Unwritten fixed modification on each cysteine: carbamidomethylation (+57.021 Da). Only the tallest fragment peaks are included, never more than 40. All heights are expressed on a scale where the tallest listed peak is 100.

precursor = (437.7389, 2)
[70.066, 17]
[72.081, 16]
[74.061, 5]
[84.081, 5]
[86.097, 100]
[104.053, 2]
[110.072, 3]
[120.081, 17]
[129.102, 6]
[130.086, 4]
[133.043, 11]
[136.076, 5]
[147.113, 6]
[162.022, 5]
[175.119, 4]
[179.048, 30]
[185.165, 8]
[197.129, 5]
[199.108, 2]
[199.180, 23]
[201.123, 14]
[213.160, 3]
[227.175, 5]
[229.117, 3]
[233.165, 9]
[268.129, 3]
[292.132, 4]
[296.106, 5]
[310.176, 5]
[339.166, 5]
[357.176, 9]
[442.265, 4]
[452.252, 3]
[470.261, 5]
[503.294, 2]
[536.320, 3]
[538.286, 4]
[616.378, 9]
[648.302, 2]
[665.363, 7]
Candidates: no peptide assigned

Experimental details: The specimen is from Giardia lamblia ATCC 50803. Proteomic comparison of two UV-mutagenesis-derived, in vitro selected metronidazole-resistant Giardia intestinalis lines (M1, M2) and a spontaneous sensitive revertant (M1NR) with their parental line WB-C6, to find changes underlying metronidazole resistance. Four replicates per line were grown without metronidazole; M1 was also grown with 20 µM metronidazole. Trophozoites grown to 80% confluence in TYI-S-33, PBS-washed pellets lysed in octyl glucopyranoside/6 M urea, reduced, alkylated, on-filter trypsin digest; label-free 150 min C18 reversed-phase gradient on Q Exactive Plus Orbitrap. Protein cleavage by trypsin. The mass spectrometer used was Q Exactive Plus, with HCD as the fragmentation method.